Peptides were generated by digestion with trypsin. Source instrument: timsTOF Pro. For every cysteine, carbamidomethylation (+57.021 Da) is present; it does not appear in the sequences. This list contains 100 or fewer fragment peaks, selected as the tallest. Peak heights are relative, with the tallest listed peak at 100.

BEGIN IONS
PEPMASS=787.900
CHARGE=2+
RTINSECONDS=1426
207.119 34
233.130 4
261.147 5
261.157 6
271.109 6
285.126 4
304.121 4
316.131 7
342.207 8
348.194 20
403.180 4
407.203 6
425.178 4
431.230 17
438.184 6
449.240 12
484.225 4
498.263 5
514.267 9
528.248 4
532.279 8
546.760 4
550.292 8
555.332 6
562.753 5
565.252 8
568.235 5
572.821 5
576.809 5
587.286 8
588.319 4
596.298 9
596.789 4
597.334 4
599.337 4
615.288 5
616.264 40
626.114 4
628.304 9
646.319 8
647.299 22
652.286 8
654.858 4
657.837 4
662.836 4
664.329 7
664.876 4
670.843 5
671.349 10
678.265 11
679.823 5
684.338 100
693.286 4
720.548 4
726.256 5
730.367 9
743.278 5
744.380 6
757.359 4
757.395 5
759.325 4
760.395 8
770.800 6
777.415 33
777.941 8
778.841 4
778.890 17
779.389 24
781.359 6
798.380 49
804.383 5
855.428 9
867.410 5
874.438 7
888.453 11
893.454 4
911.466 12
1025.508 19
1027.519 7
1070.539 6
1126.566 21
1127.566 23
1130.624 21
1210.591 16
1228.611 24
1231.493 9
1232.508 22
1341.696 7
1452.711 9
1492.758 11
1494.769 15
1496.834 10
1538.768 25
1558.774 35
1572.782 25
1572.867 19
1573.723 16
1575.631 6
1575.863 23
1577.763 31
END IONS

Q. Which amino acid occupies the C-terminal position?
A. Lysine, written K.

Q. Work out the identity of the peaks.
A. 684.34 y5; 798.38 y6; 777.42 b7; 779.39 prec-NH3^2; 1127.57 y9 iso1; 647.30 b6-NH3; 1126.57 y9; 348.19 b3; 1025.51 y8; 431.23 b4-H2O; 778.89 prec-H2O^2; 1210.59 y10-NH3; 911.47 y7; 449.24 b4; 532.28 b5-H2O; 550.29 b5; 760.40 b7-NH3; 646.32 b6-H2O; 587.29 y4; 664.33 b6; 874.44 b8-NH3; 261.16 y2; 744.38 y12^2; 781.36 y6-NH3; 670.84 y11^2

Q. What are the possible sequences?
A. SFITTNINPYYNK
Estimated confidence: very strong